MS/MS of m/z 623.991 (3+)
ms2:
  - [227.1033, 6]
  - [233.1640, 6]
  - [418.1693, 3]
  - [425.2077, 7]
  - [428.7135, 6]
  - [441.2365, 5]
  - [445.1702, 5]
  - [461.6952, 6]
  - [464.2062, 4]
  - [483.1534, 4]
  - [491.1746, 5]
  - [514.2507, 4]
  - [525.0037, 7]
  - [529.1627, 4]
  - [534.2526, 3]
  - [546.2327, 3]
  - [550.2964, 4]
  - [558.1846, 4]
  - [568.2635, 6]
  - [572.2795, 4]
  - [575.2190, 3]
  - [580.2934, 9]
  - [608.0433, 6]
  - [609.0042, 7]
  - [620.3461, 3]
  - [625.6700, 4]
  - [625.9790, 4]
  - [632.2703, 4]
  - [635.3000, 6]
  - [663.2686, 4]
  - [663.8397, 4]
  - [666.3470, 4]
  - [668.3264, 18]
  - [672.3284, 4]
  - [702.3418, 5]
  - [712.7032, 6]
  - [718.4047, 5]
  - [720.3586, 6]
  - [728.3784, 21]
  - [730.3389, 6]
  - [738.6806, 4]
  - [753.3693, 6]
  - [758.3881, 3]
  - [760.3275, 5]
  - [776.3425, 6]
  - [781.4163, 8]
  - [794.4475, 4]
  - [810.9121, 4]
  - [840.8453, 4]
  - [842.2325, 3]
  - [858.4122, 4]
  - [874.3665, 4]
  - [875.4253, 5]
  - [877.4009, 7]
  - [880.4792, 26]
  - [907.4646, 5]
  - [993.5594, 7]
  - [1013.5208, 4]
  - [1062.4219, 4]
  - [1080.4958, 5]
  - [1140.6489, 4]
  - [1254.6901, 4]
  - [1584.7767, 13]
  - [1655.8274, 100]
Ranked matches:
1) TIAESNNFIVLDKYDK: high
Modifications: none
Formula: C84H132N20O28
Calculated mass: 1868.9520 Da
Intensity explained: 50%
Protein: Type I restriction enzyme endonuclease subunit (Fjoh_4396, A5FBL4)
Protein positions: 9-24
Species: Flavobacterium johnsoniae
Neutral mass: 1868.951 Da
Residues whose order the peaks leave open: T1-I2, S5-N6, D12-K13, Y14-K16
Annotated peaks:
y3	425.21
y5	668.33
y6	781.42
y7	880.48
y8	993.56
y9	1140.65
y10	1254.69
y12++	728.38
y13	1584.78
y14	1655.83
b7	730.34
b8	877.40
a7	702.34
internal-ESNN	445.17

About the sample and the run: Organism: Flavobacterium johnsoniae. Recorded for this sample: medium: CYE medium. The digest was prepared with trypsin. Acquisition instrument: timsTOF Pro.